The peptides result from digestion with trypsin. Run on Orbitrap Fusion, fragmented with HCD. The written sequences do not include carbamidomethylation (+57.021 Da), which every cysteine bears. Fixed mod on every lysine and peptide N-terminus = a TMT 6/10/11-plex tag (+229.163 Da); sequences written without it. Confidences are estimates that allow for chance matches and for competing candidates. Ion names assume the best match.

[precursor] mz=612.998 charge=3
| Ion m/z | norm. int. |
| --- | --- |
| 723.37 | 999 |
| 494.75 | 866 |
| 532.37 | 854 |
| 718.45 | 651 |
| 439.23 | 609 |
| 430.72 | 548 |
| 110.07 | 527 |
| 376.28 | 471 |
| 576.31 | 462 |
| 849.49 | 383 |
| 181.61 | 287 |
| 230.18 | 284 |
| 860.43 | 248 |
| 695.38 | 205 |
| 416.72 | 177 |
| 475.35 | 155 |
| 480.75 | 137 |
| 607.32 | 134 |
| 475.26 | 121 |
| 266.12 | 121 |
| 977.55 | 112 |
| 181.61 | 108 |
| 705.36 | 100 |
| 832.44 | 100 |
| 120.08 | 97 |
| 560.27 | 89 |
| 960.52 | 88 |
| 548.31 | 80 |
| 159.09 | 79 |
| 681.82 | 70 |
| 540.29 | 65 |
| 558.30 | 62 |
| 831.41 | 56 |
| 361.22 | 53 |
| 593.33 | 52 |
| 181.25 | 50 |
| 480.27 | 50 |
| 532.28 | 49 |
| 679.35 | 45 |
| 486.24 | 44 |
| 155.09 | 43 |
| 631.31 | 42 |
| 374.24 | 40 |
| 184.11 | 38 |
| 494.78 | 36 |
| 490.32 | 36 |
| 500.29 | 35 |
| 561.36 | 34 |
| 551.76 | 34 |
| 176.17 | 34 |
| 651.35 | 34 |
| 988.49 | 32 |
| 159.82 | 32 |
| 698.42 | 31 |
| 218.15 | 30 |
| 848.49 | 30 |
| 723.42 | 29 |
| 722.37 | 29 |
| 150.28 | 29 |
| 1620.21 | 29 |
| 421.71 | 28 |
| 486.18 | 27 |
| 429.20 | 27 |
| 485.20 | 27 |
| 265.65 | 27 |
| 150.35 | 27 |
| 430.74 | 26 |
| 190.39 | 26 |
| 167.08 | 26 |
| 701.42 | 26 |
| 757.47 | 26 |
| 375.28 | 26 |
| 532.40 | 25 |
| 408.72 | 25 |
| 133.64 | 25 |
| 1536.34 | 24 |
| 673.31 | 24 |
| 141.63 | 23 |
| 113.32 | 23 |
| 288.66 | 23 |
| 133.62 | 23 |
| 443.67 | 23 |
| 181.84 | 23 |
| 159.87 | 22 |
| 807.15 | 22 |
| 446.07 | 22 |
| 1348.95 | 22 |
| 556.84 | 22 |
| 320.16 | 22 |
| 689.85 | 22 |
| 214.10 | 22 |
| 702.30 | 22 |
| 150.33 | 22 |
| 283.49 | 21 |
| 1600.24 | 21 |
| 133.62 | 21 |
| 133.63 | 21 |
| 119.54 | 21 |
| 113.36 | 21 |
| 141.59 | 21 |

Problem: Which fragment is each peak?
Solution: 376.28 y(1) +K, 475.35 y(2) +V, 532.37 y(3) +G, 718.45 y(4) +W, 849.49 y(5) +M, 977.55 y(6) +Q, 361.22 b(1) +M, 475.26 b(2) +N, 576.31 b(3) +T, 723.37 b(4) +F, 860.43 b(5) +H, 430.72 b(5)(2+), 988.49 b(6) +Q, 494.75 b(6)(2+), 560.27 b(7)(2+) +M, 681.82 b(9)(2+) +WG, 701.42 y(4)-NH3, 960.52 y(6)-NH3, 558.30 b(3)-H2O, 705.36 b(4)-H2O, 421.71 b(5)-H2O(2+), 486.24 b(6)-NH3(2+), 551.76 b(7)-NH3(2+), 673.31 b(9)-NH3(2+), 548.31 a(3), 695.38 a(4), 832.44 a(5), 607.32 precursor-NH3(3+), 266.12 int HQ, 110.07 immonium H, 120.08 immonium F, 159.09 immonium W

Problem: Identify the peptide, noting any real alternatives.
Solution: MNTFHQMWGVK (confidence 0.99)